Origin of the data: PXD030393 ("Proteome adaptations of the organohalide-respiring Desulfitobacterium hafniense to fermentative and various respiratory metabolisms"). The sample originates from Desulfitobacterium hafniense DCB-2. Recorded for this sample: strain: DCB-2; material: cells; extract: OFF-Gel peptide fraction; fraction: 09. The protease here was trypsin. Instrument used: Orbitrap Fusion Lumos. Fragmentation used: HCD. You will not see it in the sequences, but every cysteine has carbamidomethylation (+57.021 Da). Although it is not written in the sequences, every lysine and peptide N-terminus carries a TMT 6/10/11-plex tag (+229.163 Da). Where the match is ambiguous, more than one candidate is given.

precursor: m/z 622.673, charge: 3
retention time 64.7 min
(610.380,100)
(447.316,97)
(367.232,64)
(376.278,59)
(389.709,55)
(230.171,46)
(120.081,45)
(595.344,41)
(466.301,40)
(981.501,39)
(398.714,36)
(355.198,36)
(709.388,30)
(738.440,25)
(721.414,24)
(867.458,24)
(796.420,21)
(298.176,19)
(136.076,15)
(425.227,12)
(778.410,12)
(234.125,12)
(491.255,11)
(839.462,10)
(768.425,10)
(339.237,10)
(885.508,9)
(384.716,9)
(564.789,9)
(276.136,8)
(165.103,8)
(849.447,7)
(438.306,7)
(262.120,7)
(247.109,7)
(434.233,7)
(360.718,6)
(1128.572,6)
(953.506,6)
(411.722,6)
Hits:
* HVENSANFQYAK	0.99
Elemental formula: C78[13C]8H130N20[15N]2O24 | Bond coverage: 11 of 11 | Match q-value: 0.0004 | Source protein: Transcriptional regulator, MarR family (Dhaf_2244, B8FSR4) | Position in protein: 47-58 | Protein's organism: Desulfitobacterium hafniense | Observed mass: 1864.997 Da
Annotated peaks:
120.081: imm. F
136.076: imm. Y
230.171: whole tag
234.125: int NF-CO
262.120: int NF
276.136: int FQ
298.176: b3²⁺
339.237: a1
355.198: b4²⁺
367.232: b1
376.278: y1
389.709: b5-H2O²⁺
398.714: b5²⁺
425.227: b6-H2O²⁺
434.233: b6²⁺
438.306: a2
447.316: y2
466.301: b2
491.255: b7²⁺
564.789: b8²⁺
595.344: b3
610.380: y3
709.388: b4
721.414: y4-NH3
738.440: y4
768.425: a5
778.410: b5-H2O
796.420: b5
839.462: a6
849.447: b6-H2O
867.458: b6
885.508: y5
953.506: a7
981.501: b7
1128.572: b8